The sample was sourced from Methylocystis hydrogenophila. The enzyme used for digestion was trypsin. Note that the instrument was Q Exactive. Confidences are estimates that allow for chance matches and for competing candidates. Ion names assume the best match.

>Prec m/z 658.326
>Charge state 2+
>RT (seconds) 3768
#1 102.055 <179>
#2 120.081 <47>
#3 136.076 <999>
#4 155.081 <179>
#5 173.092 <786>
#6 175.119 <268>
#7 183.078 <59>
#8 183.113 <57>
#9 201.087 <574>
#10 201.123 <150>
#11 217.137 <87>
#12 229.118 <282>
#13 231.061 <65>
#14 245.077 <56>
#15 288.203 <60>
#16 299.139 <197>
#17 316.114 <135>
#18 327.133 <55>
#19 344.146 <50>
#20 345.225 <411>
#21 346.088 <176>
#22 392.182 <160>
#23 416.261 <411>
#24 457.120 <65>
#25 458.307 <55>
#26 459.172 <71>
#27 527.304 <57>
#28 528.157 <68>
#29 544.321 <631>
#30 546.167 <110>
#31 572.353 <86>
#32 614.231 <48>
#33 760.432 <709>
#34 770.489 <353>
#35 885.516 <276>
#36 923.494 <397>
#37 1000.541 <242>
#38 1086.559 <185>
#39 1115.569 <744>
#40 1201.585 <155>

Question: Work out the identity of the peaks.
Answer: imm. E (102.055), a2+ (173.092), y1+ (175.119), b2-H2O+ (183.078), b2+ (201.087), int(DD) (231.061), int(ED) (245.077), y2+ (288.203), b3+ (316.114), int(DDL) (344.146), y3+ (345.225), int(DDD) (346.088), y4+ (416.261), int(DDDL) (459.172), b5-H2O+ (528.157), y5+ (544.321), b5+ (546.167), y7+ (770.489), y8+ (885.516), y9+ (1000.541), y10+ (1115.569)

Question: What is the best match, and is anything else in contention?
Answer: AEDDDLLQAGLR
Confidence in the match: very high
Likely also present: LDYYTSNIGLR [z=2] - b2+ (229.118), b3+ (392.182), y4+ (458.307), y5+ (572.353), y7+ (760.432), y8+ (923.494), y9+ (1086.559), y10+ (1201.585)